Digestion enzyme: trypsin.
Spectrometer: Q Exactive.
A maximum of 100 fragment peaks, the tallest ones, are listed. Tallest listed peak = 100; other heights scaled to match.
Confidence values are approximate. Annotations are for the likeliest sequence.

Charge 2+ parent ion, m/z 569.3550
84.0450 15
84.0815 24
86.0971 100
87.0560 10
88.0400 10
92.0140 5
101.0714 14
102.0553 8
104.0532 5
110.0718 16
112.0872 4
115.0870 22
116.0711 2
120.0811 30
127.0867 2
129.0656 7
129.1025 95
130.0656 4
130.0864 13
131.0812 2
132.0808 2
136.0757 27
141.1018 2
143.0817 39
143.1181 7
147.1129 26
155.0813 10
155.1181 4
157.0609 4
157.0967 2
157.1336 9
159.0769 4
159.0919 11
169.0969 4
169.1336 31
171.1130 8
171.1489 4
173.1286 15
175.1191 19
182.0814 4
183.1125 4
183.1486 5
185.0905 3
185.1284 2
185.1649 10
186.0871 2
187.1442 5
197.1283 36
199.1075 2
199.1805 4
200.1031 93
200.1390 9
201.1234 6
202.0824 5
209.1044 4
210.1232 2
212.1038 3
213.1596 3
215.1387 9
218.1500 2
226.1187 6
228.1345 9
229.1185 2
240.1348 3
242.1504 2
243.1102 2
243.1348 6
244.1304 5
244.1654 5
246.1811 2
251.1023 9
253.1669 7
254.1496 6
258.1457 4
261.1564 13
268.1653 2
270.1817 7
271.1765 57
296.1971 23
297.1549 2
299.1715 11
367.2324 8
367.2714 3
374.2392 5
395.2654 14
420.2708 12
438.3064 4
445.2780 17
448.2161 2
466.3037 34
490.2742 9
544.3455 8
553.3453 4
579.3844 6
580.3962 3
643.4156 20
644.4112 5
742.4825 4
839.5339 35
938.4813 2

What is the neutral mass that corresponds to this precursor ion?
That works out to 1136.695 Da: (m/z − 1.00728) × 2.

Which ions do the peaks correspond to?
{"y1 +K": 147.1129, "y2 +N": 261.1564, "y3 +I": 374.2392, "y4 +A": 445.2780, "y5 +V": 544.3455, "y6 +V": 643.4156, "y7 +V": 742.4825, "y8 +P": 839.5339, "y8^2+": 420.2708, "b2 +AA": 143.0817, "b3 +G": 200.1031, "b4 +V": 299.1715, "y1-18": 129.1025, "y1-17": 130.0864, "y2-17": 244.1304, "a2": 115.0870, "a4": 271.1765, "AGV internal": 228.1345, "GVP internal": 254.1496, "VVA internal": 270.1817, "VPV internal": 296.1971, "VPVV internal": 395.2654, "PVVVA internal": 466.3037, "PVVVAI internal": 579.3844, "immonium K-17": 84.0815, "immonium L/I": 86.0971, "immonium N": 87.0560}

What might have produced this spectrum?
AAGVPVVVAINK, almost certain

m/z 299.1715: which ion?
What appears at m/z 299.1715 is b4, namely the first 4 residues (AAGV), charge 1+.

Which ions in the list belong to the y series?
y1, y2, y3, y4, y5, y6, y7 and y8.